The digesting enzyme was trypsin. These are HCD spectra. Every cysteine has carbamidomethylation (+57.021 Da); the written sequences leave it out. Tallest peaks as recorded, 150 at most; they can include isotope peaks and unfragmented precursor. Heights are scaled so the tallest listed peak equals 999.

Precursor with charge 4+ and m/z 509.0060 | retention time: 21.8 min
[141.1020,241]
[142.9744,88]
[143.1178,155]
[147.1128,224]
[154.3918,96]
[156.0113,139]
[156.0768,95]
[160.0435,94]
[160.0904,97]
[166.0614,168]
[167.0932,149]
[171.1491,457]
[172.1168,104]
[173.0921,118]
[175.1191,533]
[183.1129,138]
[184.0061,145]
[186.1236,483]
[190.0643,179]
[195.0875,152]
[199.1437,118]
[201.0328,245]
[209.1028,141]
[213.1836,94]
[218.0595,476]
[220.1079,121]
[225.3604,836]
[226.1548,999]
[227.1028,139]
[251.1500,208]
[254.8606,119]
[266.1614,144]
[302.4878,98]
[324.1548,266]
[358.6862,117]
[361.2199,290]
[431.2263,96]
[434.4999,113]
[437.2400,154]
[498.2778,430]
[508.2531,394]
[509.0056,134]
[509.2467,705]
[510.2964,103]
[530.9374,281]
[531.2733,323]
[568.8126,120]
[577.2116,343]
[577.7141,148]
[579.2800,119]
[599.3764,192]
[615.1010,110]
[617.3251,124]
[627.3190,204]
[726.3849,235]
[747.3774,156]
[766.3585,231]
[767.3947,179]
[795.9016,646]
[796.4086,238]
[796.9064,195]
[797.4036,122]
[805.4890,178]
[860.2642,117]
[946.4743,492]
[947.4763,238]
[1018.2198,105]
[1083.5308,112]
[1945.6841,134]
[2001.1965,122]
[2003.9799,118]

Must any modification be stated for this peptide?
No, none.

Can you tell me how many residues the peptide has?
Residue count: 18.

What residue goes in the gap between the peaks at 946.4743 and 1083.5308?
Here the gap is 137.0565, a match for histidine (H) with its residue mass of 137.0589.

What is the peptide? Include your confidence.
GCPKPPEIAHGYVEHSVR
Estimated probability: 99%
Next best: none close

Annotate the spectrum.
y14 2+ at 795.9016, y1 at 175.1191, y8 at 946.4743, b2 at 218.0595, y4 at 498.2778, y14 3+ 13C at 531.2733, y3 at 361.2199, y14 3+ at 530.9374, internal PPE at 324.1548, y14 2+ 13C at 796.4086, y8 13C at 947.4763, y6 at 726.3849, b7 at 766.3585, y5 at 627.3190, y14 2+ 13C2 at 796.9064, a2 at 190.0643, y13 2+ at 747.3774, internal PPEI at 437.2400, prec 4+ at 509.0056, y14 2+ 13C3 at 797.4036, y9 at 1083.5308

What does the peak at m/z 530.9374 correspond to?
The m/z 530.9374 peak is y14 3+, meaning the last 14 residues (PPEIAHGYVEHSVR), charge 3+.